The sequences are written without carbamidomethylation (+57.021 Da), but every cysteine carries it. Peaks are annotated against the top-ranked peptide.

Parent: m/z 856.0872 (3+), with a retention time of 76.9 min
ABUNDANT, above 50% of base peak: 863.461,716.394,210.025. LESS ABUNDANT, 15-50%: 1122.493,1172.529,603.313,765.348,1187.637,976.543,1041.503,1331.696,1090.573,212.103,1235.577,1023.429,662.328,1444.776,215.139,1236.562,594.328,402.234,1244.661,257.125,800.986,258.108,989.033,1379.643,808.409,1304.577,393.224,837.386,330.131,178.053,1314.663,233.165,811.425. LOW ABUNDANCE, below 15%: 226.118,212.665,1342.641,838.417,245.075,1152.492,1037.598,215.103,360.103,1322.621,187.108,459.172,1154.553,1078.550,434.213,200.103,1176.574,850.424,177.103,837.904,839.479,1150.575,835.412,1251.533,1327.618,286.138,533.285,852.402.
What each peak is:
y5 603.313
y6 716.394
y7 863.461
y8 976.543
y9 1090.573
y10 1187.637
y10^2 594.328
y11 1244.661
y12 1331.696
y13 1444.776
y18^2 989.033
y21^2 1176.574
b2 215.103
b3 330.131
b4 459.172
b9 1023.429
b10 1122.493
b11 1235.577
b12 1322.621
b13 1379.643
b16^2 852.402
y12-17 1314.663
b12-18 1304.577
a2 187.108
precursor-17^3 850.424
internal PN 212.103
internal PQ 226.118
internal DE 245.075
internal DDE 360.103
internal PQHA 434.213
internal PQHAV 533.285
Best match: VDDEMPQHAVLSGPNLFINNLN(deam)K (confidence 45%) / VDDEMPQHAVLSGPNLFINN(deam)LNK (confidence 30%) / VDDEMPQHAVLSGPNLFIN(deam)NLNK (confidence 20%)
The doubt is over which residue is modified.
Source protein: Cell adhesion molecule 1 (CADM1, Q9BY67)
Position in protein: 283-305
Taxon: Homo sapiens
Precursor neutral mass: 2565.240 Da

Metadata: The biological source of the sample is Homo sapiens. Protease used: trypsin. How were the ions fragmented? By HCD.